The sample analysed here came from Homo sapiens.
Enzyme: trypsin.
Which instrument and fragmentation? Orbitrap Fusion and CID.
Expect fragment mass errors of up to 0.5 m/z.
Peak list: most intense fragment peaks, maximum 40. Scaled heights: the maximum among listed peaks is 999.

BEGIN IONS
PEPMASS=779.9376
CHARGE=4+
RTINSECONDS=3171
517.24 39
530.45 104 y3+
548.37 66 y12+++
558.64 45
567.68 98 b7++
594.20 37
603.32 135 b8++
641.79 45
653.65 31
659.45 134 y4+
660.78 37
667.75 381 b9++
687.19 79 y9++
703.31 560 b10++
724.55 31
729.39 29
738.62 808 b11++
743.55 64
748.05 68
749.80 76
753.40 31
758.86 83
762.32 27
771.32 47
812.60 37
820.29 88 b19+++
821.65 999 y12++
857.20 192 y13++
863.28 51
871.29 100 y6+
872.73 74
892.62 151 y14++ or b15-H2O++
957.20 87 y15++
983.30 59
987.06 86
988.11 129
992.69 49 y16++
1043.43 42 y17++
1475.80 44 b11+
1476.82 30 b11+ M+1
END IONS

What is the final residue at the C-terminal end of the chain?
Residue: lysine (K).

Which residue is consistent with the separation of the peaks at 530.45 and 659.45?
The step is 129.00; glutamate (E) has residue mass 129.04 and matches it.

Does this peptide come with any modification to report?
Yes. The peptide carries the following: a TMT 6/10/11-plex tag on the N-terminus, a TMT 6/10/11-plex tag on K1, a TMT 6/10/11-plex tag on K17 and a TMT 6/10/11-plex tag on K23.

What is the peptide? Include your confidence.
(+229.16)-K(+229.16)GEGTTTAEAAPATGSK(+229.16)PDEPGK(+229.16), high

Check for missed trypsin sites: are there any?
Yes; the enzyme missed 1, after K1.

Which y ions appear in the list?
y3, y4, y6, y9, y12, y13, y15, y16 and y17.

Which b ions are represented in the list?
b7, b8, b9, b10, b11 and b19.